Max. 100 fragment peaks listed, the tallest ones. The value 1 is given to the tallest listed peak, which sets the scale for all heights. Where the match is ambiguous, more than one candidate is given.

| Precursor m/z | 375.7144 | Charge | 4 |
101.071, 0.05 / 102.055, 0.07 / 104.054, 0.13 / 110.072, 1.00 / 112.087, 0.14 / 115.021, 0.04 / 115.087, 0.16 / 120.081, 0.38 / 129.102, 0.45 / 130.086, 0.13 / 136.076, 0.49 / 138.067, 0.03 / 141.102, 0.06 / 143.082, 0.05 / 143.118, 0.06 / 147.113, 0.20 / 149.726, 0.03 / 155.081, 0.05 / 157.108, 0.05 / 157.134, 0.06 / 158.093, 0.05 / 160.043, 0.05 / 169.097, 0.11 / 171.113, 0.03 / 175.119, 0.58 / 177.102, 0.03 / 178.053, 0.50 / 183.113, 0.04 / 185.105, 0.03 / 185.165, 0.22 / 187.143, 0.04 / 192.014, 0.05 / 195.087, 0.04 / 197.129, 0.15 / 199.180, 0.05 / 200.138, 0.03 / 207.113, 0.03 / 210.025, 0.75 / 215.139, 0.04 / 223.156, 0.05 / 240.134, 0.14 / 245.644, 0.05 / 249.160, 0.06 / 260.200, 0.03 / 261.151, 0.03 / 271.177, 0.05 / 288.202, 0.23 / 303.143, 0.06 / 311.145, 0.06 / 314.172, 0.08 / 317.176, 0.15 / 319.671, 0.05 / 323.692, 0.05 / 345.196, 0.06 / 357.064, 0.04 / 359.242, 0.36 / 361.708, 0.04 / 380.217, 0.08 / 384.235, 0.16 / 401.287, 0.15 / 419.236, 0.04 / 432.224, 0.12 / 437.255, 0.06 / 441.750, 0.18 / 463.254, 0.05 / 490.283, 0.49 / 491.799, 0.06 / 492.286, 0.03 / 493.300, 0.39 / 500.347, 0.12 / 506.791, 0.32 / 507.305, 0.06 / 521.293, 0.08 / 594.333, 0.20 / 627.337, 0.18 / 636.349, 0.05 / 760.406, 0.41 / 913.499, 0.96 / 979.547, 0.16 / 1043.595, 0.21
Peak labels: 110.072 is immonium H; 175.119 is y1; 490.283 is y4; 493.300 is a4; 359.242 is y3; 288.202 is y2; 627.337 is y5; 441.750 is y8++; 384.235 is b3; 979.547 is y9; 240.134 is internal-PAA; 112.087 is immonium R-NH3; 104.054 is immonium M; 521.293 is b4; 314.172 is y5++; 437.255 is b8++; 345.196 is b6++; 271.177 is y2-NH3; 245.644 is y4++; 158.093 is y1-NH3; 157.108 is y1-H2O; 261.151 is b4++; 200.138 is a2
Peptide call: LNRHPAALHMAIR
Probability: 99%
Lower-ranked matches: none found
PTMs: none; Formula: C65H110N24O15S; Bond coverage: 9 of 12; Protein: Proteasome/cyclosome repeat containing protein (ACA1_105760, L8GMH4); Location: 251-263; Species: Acanthamoeba castellanii; Residues whose order the peaks leave open: L1-R3, A7-L8

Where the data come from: Species of origin: Acanthamoeba castellanii str. Neff. Conditions of this sample: strain: Neff; material: purified mature cyst walls. Protein cleavage by trypsin.